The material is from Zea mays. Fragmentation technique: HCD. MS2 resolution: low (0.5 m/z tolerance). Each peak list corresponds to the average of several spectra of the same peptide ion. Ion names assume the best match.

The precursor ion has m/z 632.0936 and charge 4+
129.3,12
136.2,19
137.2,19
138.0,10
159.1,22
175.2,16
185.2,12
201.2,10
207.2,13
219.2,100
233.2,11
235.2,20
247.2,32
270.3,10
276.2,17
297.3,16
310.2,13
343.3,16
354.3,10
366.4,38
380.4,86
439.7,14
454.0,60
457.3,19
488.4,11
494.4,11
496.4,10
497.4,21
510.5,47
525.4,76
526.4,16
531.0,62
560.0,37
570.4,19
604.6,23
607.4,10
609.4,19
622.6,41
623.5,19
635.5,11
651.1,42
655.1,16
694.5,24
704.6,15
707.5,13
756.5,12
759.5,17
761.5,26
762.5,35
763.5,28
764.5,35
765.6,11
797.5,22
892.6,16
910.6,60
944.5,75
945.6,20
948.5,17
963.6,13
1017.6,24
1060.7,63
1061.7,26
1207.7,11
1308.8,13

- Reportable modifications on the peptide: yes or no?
  None to report.

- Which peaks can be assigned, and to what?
  y1 at 175.2; y3 at 343.3; y6++ at 354.3; b7++ at 380.4; b8++ at 454.0; y4 at 457.3; b9++ at 510.5; b5 at 525.4; b5 isotope at 526.4; y10++ at 531.0; b10++ at 560.0; y5 at 570.4; y11++ at 604.6; b11++ at 609.4; b6 at 622.6; b6 isotope at 623.5; b12-H2O++ at 651.1; y12++ at 655.1; y13++ at 704.6; y6 at 707.5; b7 at 759.5; y7 at 764.5; y7 isotope at 765.6; y8 at 892.6; y9 at 963.6; y10 at 1060.7; y10 isotope at 1061.7; y11 at 1207.7; y12 at 1308.8

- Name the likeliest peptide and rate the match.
  1. RAAPEPHFLVVTFPAQGHINPAR (99%)

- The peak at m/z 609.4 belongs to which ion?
  Ion b11++ is the peak at m/z 609.4: the first 11 residues (RAAPEPHFLVV), charge 2+.